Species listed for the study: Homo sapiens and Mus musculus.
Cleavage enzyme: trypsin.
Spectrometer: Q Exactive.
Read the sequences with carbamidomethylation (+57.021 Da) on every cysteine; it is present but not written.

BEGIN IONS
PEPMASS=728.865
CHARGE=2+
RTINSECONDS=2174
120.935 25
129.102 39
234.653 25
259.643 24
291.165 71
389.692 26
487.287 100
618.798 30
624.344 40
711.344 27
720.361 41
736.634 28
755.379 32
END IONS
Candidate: DSSGNKIMHPVSGK, probability 0.90
Mods: none
Elemental formula: C60H101N19O21S
Calculated monoisotopic mass: 1455.7140 Da
Share of listed intensity explained: 69%
Backbone bonds with an ion: 4 of 13
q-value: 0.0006
Source protein: ADP-ribose pyrophosphatase, mitochondrial (NUDT9, Q9BW91)
Position in protein: 181-194
Organism: Homo sapiens
Ions assigned:
y3	291.165
y5	487.287
y6	624.344
y7	755.379
y1-H2O	129.102
b12-NH3²⁺	618.798
prec-NH3²⁺	720.361